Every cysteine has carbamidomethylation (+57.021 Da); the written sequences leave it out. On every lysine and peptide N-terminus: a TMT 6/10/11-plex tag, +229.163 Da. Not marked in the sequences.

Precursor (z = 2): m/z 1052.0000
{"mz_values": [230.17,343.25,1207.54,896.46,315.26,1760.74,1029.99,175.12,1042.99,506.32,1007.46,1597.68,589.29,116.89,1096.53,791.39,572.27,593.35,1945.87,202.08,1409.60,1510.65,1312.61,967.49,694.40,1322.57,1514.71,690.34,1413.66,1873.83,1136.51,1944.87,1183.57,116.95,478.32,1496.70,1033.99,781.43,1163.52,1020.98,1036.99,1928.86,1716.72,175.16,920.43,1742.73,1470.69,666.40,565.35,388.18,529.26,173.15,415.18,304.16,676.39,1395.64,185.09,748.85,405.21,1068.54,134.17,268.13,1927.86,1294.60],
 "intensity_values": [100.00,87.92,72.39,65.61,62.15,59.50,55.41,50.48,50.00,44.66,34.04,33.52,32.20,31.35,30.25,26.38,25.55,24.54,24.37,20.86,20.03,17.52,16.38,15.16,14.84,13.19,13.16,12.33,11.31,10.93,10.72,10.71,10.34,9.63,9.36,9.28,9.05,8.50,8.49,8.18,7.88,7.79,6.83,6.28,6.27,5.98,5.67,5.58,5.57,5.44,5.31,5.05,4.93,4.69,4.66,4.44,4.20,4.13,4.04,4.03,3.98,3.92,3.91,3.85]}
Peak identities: 175.12 = y1, 304.16 = y2, 405.21 = y3, 589.29 = y5, 690.34 = y6, 791.39 = y7, 920.43 = y8, 1007.46 = y9, 1136.51 = y10, 1207.54 = y11, 1322.57 = y12, 1409.60 = y13, 1510.65 = y14, 1597.68 = y15, 1760.74 = y16, 343.25 = b1, 506.32 = b2, 593.35 = b3, 694.40 = b4, 781.43 = b5, 896.46 = b6, 967.49 = b7, 1096.53 = b8, 1183.57 = b9, 1312.61 = b10, 1413.66 = b11, 1514.71 = b12, 1928.86 = b16, 388.18 = y3-NH3, 572.27 = y5-NH3, 1742.73 = y16-H2O, 676.39 = b4-H2O, 1294.60 = b10-H2O, 1395.64 = b11-H2O, 1496.70 = b12-H2O, 315.26 = a1, 478.32 = a2, 565.35 = a3, 666.40 = a4, 1068.54 = a8, 1042.99 = prec-H2O^2+, 185.09 = int(PS), 415.18 = int(PSTE), 230.17 = whole tag
ID: IYSTSDAESETTPSTER
Estimated confidence: 99%
Alternatives: none
Theoretical neutral mass: 2101.9854 Da; Share of listed intensity explained: 81%; Precursor neutral mass: 2101.985 Da; Order not shown by the fragments: P13-S14

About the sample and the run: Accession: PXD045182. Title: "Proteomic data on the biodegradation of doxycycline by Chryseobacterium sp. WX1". Sample source (organism): Chryseobacterium sp. P567. The sample: strain: WX1; material: cells; time: 24 h; medium: doxycycline degradation medium. Proteins were proteolysed with trypsin. The peptide ions were fragmented by HCD; the mass spectrometer was Orbitrap Exploris 480.